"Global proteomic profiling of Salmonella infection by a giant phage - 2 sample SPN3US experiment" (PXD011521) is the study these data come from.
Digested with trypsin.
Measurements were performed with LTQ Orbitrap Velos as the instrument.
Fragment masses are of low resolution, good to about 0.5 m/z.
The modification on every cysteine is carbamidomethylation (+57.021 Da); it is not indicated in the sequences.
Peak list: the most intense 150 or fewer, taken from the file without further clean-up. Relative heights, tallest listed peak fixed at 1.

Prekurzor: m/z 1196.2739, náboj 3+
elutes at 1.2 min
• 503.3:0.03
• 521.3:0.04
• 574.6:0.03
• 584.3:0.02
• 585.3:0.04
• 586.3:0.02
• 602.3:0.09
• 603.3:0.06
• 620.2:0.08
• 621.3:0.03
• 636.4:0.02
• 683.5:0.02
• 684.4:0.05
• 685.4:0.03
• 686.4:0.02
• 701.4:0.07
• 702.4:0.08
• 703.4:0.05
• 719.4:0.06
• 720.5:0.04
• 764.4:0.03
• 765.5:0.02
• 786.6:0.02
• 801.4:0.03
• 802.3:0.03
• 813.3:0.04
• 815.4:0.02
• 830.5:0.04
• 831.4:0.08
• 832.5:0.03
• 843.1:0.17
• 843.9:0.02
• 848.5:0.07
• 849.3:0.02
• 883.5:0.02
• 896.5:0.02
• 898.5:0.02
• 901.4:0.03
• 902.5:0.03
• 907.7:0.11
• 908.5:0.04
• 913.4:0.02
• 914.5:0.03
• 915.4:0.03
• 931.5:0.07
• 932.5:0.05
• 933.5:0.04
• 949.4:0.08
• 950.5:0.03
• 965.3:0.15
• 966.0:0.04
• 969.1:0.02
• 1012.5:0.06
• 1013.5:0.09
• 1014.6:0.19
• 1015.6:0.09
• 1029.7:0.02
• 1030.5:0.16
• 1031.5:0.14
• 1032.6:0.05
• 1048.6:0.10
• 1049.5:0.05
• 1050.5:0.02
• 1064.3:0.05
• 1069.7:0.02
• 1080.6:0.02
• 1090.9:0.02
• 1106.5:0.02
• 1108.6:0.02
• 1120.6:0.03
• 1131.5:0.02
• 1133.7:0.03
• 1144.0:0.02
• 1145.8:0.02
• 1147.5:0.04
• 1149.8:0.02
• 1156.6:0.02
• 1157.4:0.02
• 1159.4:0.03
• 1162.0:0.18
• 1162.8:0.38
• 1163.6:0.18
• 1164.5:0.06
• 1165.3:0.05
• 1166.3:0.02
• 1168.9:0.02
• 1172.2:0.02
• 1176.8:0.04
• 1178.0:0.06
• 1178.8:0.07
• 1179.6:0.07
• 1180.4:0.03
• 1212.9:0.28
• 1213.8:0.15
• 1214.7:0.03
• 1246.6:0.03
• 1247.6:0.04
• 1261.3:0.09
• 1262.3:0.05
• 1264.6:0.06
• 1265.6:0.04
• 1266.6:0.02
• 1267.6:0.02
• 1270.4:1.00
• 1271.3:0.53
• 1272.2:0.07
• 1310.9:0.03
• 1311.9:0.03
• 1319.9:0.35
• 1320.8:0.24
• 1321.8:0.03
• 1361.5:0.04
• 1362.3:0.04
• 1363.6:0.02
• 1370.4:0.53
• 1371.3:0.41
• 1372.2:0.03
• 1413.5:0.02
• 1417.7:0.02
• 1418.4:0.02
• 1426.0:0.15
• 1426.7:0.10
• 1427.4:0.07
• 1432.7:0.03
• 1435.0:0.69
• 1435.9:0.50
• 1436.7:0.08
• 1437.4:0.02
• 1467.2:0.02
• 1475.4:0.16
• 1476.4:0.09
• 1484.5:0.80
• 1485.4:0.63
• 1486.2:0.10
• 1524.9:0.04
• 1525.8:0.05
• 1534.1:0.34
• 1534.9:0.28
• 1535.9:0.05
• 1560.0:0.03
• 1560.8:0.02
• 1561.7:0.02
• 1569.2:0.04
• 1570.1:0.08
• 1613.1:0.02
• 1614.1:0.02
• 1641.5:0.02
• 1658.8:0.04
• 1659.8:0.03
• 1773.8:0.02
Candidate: FTNSAVVETVDTPVVVDEPRPVENVEQPVPAPR (99%)
Theoretical neutral mass: 3585.8315 Da
Cleavages seen: 15 of 32
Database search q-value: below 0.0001
Precursor neutral mass: 3585.800 Da
Identified fragments:
636.4: y6
764.4: y7 +Q
1106.5: y10 +NVE
843.1: y15^2
907.7: y16^2 +E
965.3: y17^2 +D
1014.6: y18^2 +V
1162.0: y21^2 +PVV
1212.9: y22^2 +T
1270.4: y23^2 +D
1319.9: y24^2 +V
1370.4: y25^2 +T
1435.0: y26^2 +E
1484.5: y27^2 +V
1534.1: y28^2 +V
620.2: b6
719.4: b7 +V
848.5: b8 +E
949.4: b9 +T
1048.6: b10 +V
1264.6: b12 +DT
1261.3: y23-H2O^2
1426.0: y26-H2O^2
1475.4: y27-H2O^2
602.3: b6-H2O
702.4: b7-NH3
831.4: b8-NH3
1030.5: b10-H2O
621.3: b6 isotope
765.5: y7 isotope
832.5: b8-NH3 isotope
849.3: b8 isotope
950.5: b9 isotope
1049.5: b10 isotope
1265.6: b12 isotope